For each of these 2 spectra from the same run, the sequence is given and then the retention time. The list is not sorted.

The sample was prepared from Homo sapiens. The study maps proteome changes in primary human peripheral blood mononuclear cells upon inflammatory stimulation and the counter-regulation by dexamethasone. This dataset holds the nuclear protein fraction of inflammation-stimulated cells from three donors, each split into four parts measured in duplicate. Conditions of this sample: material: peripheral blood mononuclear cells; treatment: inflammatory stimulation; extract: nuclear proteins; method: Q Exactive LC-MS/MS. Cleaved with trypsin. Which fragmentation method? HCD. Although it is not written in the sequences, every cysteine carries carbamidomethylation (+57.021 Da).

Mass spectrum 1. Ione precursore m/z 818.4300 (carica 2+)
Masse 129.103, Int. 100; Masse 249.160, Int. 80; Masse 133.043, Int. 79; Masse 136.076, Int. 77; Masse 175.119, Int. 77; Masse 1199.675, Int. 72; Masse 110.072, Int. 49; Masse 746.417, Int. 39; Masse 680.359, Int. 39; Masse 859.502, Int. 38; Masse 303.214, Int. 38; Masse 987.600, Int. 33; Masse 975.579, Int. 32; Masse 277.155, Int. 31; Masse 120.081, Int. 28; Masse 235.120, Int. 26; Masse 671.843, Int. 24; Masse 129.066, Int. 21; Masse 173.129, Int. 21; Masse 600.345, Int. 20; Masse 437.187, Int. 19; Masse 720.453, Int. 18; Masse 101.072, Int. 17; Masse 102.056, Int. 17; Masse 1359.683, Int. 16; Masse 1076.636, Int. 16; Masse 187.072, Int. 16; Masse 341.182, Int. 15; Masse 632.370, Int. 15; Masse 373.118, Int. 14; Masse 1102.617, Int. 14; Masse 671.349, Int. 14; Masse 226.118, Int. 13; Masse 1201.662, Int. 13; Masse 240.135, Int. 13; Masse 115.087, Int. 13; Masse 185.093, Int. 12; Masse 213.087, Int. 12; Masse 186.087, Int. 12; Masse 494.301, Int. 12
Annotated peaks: 102.056 (immonium E), 133.043 (immonium C(cam)), 136.076 (immonium Y), 175.119 (y1), 185.093 (int. PD-CO), 213.087 (int. PD), 249.160 (a2), 277.155 (b2), 303.214 (y2), 341.182 (int. PDK), 373.118 (int. CPD), 437.187 (b3), 494.301 (y8²⁺), 600.345 (y10²⁺), 632.370 (y5), 671.349 (y11-H2O²⁺), 671.843 (y11-NH3²⁺), 680.359 (y11²⁺), 746.417 (y6), 859.502 (y7), 987.600 (y8), 1102.617 (y9), 1199.675 (y10)
Best candidate: YICPDKINSIEKR
How sure: 99%
Close rivals: none
tR = 19.8 min

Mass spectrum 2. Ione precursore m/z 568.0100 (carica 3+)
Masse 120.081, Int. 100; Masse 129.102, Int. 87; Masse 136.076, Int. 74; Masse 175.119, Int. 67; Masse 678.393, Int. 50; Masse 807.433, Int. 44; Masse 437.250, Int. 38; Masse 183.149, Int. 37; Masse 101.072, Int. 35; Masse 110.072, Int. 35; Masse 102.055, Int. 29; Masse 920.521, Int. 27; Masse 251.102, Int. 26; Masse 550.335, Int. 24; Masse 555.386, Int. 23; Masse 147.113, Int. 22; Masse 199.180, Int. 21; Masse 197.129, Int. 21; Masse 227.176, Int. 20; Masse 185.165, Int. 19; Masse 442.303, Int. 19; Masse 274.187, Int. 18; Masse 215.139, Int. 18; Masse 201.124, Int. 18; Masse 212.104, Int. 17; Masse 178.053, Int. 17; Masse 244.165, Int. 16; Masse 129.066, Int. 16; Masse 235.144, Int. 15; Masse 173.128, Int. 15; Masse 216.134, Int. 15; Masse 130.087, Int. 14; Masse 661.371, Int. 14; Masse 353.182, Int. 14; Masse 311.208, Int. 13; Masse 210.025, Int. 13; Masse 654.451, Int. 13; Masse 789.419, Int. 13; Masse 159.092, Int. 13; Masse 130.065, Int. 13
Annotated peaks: 101.072 (immonium Q), 102.055 (immonium E), 136.076 (immonium Y), 175.119 (y1), 199.180 (int. LI-CO), 216.134 (b2), 227.176 (int. LI), 274.187 (y2), 311.208 (b3-H2O), 437.250 (y3), 442.303 (b4), 550.335 (y4), 555.386 (b5), 654.451 (b6), 661.371 (y5-NH3), 678.393 (y5), 789.419 (y6-H2O), 807.433 (y6), 920.521 (y7)
Best candidate: SKLILVQIEQLYVR
How sure: 90%
Close rivals: none
tR = 171.7 min